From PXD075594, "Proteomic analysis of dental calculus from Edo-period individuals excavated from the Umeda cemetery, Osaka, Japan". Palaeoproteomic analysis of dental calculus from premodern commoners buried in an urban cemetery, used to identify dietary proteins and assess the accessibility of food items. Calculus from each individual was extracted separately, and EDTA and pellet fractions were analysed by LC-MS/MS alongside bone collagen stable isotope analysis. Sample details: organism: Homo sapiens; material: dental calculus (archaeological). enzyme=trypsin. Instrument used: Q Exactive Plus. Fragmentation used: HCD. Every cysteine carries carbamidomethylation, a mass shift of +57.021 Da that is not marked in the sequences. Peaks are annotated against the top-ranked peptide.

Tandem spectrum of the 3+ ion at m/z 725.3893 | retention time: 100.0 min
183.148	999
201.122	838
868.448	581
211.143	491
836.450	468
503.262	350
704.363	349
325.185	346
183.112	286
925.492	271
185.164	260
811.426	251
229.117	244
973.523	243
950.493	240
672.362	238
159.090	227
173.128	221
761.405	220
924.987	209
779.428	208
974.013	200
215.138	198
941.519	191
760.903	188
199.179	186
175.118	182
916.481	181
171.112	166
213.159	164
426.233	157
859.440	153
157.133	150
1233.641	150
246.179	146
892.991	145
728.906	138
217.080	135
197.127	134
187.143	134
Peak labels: y2 +VK (246.179), y4 +PC (503.262), y12++ (704.363), y13++ +I (760.903), y14++ +T (811.426), y15++ +N (868.448), y16++ +L (924.987), y17++ +P (973.523), b2 +EV (229.117), b14++ (779.428), b15++ +N (836.450), y12-CH4SO++ (672.362), y13-CH4SO++ (728.906), y15-H2O++ (859.440), y16-CH4SO++ (892.991), y16-NH3++ (916.481), y17-CH4SO++ (941.519), a2 (201.122), internal-VA (171.112), internal-PL-CO (183.148), internal-TI-CO (187.143), internal-VP (197.127), internal-PL (211.143), internal-TI (215.138), internal-PLN (325.185), internal-PLNT (426.233), y13++ isotope (761.405), y16++ isotope (925.492)
Sequence: EVPLNTIIFM[Oxidation]GRVANPCVK
Reliability: 99%
Mods: oxidation on M10 | Chemical formula: C96H160N26O27S2 | Bonds covered: 9 of 18 | Neutral mass: 2173.146 Da | Order not shown by the fragments: E1-V2, I8-A14, P16-C17, V18-K19